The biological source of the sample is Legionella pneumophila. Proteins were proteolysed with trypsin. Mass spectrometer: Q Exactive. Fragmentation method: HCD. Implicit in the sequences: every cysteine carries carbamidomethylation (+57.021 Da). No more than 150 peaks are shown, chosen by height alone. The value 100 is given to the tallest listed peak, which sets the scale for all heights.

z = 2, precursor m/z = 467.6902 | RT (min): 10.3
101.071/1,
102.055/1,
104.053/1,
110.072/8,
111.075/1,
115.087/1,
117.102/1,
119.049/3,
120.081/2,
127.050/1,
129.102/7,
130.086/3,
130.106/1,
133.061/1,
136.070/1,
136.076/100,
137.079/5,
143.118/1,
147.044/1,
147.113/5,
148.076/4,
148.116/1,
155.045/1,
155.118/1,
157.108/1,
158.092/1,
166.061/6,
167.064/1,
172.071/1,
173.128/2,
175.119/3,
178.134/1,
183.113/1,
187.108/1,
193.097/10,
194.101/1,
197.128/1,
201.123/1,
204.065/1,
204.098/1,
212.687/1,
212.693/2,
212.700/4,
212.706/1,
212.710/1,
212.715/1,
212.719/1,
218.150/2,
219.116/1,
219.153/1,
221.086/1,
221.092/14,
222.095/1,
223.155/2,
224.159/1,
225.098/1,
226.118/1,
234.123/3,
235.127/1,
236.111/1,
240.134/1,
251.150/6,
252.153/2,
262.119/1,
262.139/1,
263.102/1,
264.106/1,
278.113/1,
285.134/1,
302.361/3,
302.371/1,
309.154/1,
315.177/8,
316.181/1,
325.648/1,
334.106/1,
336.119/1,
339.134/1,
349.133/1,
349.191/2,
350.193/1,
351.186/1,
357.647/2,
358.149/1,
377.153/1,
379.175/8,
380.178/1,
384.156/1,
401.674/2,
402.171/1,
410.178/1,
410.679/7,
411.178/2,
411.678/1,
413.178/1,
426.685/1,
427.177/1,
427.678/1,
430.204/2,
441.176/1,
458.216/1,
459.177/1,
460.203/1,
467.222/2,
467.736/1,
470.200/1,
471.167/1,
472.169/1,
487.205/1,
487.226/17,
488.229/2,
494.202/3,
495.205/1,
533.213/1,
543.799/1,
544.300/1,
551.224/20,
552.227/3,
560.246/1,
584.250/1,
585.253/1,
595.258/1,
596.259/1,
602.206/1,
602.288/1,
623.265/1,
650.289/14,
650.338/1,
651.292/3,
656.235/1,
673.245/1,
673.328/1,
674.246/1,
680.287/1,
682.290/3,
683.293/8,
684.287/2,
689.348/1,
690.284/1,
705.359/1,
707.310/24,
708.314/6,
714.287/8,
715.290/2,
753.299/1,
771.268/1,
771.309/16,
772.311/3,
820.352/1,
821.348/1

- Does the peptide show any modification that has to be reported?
  Yes (oxidation on M7).

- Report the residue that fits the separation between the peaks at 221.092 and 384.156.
  The gap amounts to 163.064; the matching residue is tyrosine (Y) at residue mass 163.063.

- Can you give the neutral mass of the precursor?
  The value is 933.366 Da, the product of (m/z − 1.00728) and 2.

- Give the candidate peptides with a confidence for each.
  YGYGDGM[Oxidation]R
ID confidence: 0.99

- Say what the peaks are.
  immonium M	104.05
immonium Y	136.08
immonium Y M+1	137.08
y1-18	157.11
y1-17	158.09
y1	175.12
a2	193.10
a2 M+1	194.10
b2	221.09
b2 M+1	222.10
internal GYG	278.11
y3-64	315.18
y3-64 M+1	316.18
y6-64^2	325.65
internal YGD	336.12
y6-17^2	349.13
y6^2	357.65
y6^2 M+1	358.15
y7-18^2	377.15
y3	379.18
y3 M+1	380.18
b3	384.16
y4-64	430.20
b4	441.18
parent-17^2	459.18
y5-64	487.23
y5-64 M+1	488.23
y4	494.20
y4 M+1	495.21
y5-18	533.21
y5	551.22
y5 M+1	552.23
y6-64	650.29
y6-64 M+1	651.29
y7-64	707.31
y7-64 M+1	708.31
y6	714.29
y6 M+1	715.29
y7-18	753.30
y7	771.31
y7 M+1	772.31

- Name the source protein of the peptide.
  cellulase (JBK99_00060, A0AAN5T932), residues 179 to 186; the same sequence is also encoded elsewhere (other genes: 5).